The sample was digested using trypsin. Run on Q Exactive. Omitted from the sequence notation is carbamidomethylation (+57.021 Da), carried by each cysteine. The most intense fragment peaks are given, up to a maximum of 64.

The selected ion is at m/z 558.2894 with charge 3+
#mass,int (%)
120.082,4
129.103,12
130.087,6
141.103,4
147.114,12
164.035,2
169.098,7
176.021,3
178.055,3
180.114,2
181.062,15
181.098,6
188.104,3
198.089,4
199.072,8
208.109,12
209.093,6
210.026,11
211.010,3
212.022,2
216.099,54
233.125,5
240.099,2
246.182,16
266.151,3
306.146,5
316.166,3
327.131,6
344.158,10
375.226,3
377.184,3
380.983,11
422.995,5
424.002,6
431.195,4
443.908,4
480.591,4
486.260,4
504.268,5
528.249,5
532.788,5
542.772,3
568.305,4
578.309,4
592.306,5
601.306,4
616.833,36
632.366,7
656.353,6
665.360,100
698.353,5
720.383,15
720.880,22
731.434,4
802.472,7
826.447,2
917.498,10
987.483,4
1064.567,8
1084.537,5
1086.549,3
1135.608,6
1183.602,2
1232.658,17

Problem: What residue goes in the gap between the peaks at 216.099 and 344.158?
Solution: That is a gap of 128.059, so it matches glutamine (Q) (residue mass 128.059).

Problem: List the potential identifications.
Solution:
- SQQPPAFDAVKEEVK (confident, 99%)

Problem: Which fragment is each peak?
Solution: {"147.11": "y1", "246.18": "y2", "375.23": "y3", "504.27": "y4", "632.37": "y5", "731.43": "y6", "802.47": "y7", "917.50": "y8", "1064.57": "y9", "532.79": "y9^2+", "1135.61": "y10", "568.31": "y10^2+", "1232.66": "y11", "616.83": "y11^2+", "665.36": "y12^2+", "443.91": "y12^3+", "216.10": "b2", "344.16": "b3", "129.10": "y1-H2O", "130.09": "y1-NH3", "486.26": "y4-H2O", "656.35": "y12-H2O^2+", "720.38": "y13-H2O^2+", "720.88": "y13-NH3^2+", "198.09": "b2-H2O", "199.07": "b2-NH3", "327.13": "b3-NH3", "188.10": "a2", "316.17": "a3", "141.10": "internal PA-CO", "169.10": "internal PA", "266.15": "internal PPA", "431.20": "internal PAFD", "528.25": "internal PPAFD", "601.31": "internal PAFDAV", "120.08": "imm F"}